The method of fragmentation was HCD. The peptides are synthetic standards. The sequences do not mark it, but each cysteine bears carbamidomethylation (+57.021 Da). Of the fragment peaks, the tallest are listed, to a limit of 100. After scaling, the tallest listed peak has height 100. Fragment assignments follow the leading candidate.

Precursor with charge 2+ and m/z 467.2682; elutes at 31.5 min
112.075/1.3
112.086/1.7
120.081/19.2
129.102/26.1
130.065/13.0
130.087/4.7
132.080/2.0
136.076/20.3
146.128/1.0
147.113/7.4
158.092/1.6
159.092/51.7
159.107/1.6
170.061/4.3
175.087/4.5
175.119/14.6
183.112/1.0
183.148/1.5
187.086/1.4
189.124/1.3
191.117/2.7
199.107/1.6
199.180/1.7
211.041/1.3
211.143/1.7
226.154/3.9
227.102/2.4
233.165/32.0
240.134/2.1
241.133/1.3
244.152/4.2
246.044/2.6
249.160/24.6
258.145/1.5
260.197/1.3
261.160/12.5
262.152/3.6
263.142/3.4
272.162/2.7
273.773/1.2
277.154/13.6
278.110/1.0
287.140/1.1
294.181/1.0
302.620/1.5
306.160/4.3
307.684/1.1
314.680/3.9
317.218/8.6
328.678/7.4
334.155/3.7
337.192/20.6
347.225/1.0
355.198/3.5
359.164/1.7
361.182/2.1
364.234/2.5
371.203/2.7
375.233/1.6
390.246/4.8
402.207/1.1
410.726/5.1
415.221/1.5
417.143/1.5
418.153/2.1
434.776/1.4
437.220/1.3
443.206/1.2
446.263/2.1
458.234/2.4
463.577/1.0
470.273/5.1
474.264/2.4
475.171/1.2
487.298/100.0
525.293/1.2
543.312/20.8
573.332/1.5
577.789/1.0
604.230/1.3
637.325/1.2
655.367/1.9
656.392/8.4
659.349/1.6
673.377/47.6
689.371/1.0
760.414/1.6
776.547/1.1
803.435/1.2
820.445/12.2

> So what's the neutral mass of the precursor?
932.522 Da, which is the difference m/z − 1.00728 multiplied by 2.

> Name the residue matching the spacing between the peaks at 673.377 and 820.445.
Gap of 147.068 observed, consistent with residue mass 147.068 for phenylalanine (F).

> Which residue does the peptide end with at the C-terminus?
Residue: arginine (R).

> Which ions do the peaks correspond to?
m/z 175.119: y1
m/z 262.152: y2
m/z 390.246: y3
m/z 487.298: y4
m/z 244.152: y4 2+
m/z 673.377: y5
m/z 337.192: y5 2+
m/z 820.445: y6
m/z 410.726: y6 2+
m/z 261.160: b2
m/z 158.092: y1-NH3
m/z 470.273: y4-NH3
m/z 328.678: y5-NH3 2+
m/z 233.165: a2
m/z 226.154: internal PK
m/z 306.160: internal FW-CO
m/z 334.155: internal FW
m/z 112.086: imm(R-NH3)
m/z 120.081: imm(F)
m/z 159.092: imm(W)

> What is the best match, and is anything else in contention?
LFWPKSR
Confidence in the match: almost certain
Other candidates: none close

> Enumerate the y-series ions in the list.
y1, y2, y3, y4, y5 and y6.

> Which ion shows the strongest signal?
The m/z 487.298 peak is y4, meaning the last 4 residues (PKSR), charge 1+.